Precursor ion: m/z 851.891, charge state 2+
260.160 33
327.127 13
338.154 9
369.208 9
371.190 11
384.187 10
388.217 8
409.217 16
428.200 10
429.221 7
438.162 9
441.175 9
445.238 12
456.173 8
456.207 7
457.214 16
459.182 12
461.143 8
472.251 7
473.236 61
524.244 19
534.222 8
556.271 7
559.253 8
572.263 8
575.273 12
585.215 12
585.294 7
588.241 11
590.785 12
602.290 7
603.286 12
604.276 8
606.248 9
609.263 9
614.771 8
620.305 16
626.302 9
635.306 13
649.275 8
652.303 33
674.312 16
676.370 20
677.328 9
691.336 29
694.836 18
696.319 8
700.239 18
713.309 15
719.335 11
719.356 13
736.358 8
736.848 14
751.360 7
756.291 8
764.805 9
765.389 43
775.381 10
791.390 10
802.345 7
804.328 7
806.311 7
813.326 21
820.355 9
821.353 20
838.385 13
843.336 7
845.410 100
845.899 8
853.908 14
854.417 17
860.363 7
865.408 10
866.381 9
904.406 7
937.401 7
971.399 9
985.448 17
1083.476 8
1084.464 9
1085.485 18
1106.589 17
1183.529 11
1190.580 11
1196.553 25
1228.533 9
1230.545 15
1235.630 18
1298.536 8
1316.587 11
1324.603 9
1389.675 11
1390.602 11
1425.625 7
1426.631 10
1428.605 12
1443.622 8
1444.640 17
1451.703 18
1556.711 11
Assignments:
m/z 260.160: y2 +IQ
m/z 388.217: y3 +Q
m/z 865.408: y7
m/z 1083.476: y9 +AM(+15.99)
m/z 1230.545: y10 +F
m/z 473.236: b5
m/z 620.305: b6 +F
m/z 691.336: b7 +A
m/z 838.385: b8 +M(+15.99)
m/z 985.448: b9 +F
m/z 1228.533: b11 +DQ
m/z 1443.622: b13 +SQ
m/z 1556.711: b14 +I
m/z 371.190: y3-NH3
m/z 585.294: y5-H2O
m/z 1426.631: y12-NH3
m/z 456.207: b5-NH3
m/z 602.290: b6-H2O
m/z 603.286: b6-NH3
m/z 674.312: b7-NH3
m/z 820.355: b8-H2O
m/z 821.353: b8-NH3
m/z 1298.536: b12-NH3
m/z 1425.625: b13-H2O
m/z 445.238: a5
m/z 459.182: int DQSQ
Proposed sequence: ATSNVFAM(+15.99)FDQSQIQ
ID confidence: 99%
Mods: oxidation on M8
Molecular formula: C73H111N19O26S
Calculated mass: 1701.7668 Da
Matched intensity: 28%
Bonds covered: 9 of 14
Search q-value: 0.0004
Precursor neutral mass: 1701.767 Da
Specificity: one end was not made by the enzyme
Order not shown by the fragments: A1-V5, D10-Q11

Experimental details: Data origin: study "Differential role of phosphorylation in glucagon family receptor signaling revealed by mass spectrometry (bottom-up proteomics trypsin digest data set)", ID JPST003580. Sample from Homo sapiens. Sample conditions: strain: FreeStyle 293-F; material: cells; treatment: glucagon (1-29); dose: 1 µM; time: 10 min. Digestion enzyme: trypsin.